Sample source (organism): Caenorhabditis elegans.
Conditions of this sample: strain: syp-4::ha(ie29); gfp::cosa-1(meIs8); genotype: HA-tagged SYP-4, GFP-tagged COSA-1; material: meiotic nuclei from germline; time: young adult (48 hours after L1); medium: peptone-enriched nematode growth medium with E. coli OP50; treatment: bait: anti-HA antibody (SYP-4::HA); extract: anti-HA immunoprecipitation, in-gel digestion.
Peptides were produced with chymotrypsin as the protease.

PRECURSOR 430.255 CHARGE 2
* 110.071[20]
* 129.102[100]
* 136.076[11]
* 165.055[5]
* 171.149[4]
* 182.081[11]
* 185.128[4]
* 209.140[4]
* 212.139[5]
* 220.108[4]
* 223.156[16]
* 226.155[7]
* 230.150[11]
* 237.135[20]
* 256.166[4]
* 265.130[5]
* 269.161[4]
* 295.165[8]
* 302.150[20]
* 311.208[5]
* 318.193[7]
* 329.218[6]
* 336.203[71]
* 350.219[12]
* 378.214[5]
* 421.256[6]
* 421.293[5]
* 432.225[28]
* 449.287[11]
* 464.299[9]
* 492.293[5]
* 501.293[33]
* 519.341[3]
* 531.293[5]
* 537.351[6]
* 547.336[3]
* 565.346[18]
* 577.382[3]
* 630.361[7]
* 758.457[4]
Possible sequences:
* TKVVHLY - 99%
Theoretical neutral mass: 858.4963 Da
Source protein: Sphingosine-1-phosphate lyase (spl-1, Q9Y194)
Residues: 46-52
Measured neutral mass: 858.495 Da
Stretches of unproven order: none
What each peak is: 336.203 int(VVH), 432.225 y3, 110.071 immonium H, 565.346 b5, 350.219 int(VHL), 230.150 b2, 136.076 immonium Y, 449.287 int(VVHL), 182.081 y1, 464.299 int(KVVH), 295.165 y2, 630.361 y5, 537.351 a5, 329.218 b3, 531.293 y4, 212.139 b2-H2O, 311.208 b3-H2O, 758.457 y6, 547.336 b5-H2O